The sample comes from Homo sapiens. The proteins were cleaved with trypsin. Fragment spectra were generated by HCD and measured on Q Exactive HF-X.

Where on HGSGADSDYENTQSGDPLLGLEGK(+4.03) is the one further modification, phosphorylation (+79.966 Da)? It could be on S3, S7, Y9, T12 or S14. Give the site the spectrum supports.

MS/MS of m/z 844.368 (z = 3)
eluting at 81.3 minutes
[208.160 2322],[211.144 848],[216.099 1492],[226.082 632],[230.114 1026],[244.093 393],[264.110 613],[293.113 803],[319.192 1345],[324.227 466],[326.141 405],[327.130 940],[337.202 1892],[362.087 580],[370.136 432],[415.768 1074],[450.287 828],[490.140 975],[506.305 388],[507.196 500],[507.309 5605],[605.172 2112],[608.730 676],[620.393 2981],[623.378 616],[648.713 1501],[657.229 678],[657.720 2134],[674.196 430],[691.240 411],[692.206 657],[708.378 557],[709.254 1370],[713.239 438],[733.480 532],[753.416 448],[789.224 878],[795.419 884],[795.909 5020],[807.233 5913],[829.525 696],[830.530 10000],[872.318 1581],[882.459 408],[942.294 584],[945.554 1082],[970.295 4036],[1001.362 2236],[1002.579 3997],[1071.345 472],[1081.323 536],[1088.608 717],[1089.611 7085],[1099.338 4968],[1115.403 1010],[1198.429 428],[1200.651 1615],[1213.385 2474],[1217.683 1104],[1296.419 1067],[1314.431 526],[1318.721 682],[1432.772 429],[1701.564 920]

The site is S3: HGS(+79.97)GADSDYENTQSGDPLLGLEGK(+4.03). Supporting ion data: b3+ at 362.087 and b6+ at 605.172. Fit: S3, not S7. Supporting ion data: b6+ at 605.172, b7+ at 692.206 and b8+ at 807.233. Fit: S3, not Y9. Agreement with b8+ at 807.233, b9+ at 970.295 and b10+ at 1099.338 is found for S3 but not for T12.

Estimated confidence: confident, 99%
Labelled peaks:
| m/z | ion |
|---|---|
| 208.160 | y2+ |
| 211.144 | internal PL |
| 216.099 | internal NT |
| 226.082 | internal EN-H2O |
| 230.114 | internal TQ |
| 244.093 | internal EN |
| 264.110 | b3-H3PO4+ |
| 293.113 | internal YE |
| 319.192 | y3-H2O+ |
| 324.227 | internal PLL |
| 337.202 | y3+ |
| 362.087 | b3+ |
| 415.768 | y8++ |
| 450.287 | y4+ |
| 507.196 | b6-H3PO4+ |
| 507.309 | y5+ |
| 605.172 | b6+ |
| 608.730 | b12-H3PO4++ |
| 620.393 | y6+ |
| 623.378 | internal PLLGLE |
| 648.713 | b12-H2O++ |
| 657.720 | b12++ |
| 674.196 | b7-H2O+ |
| 692.206 | b7+ |
| 708.378 | y14-NH3++ |
| 709.254 | b8-H3PO4+ |
| 713.239 | b13-NH3++ |
| 733.480 | y7+ |
| 789.224 | b8-H2O+ |
| 807.233 | b8+ |
| 830.530 | y8+ |
| 872.318 | b9-H3PO4+ |
| 945.554 | y9+ |
| 970.295 | b9+ |
| 1001.362 | b10-H3PO4+ |
| 1002.579 | y10+ |
| 1071.345 | a10+ |
| 1081.323 | b10-H2O+ |
| 1089.611 | y11+ |
| 1099.338 | b10+ |
| 1115.403 | b11-H3PO4+ |
| 1200.651 | y12-NH3+ |
| 1213.385 | b11+ |
| 1296.419 | b12-H2O+ |
| 1314.431 | b12+ |
| 1318.721 | y13+ |
| 1432.772 | y14+ |
| 1701.564 | b16+ |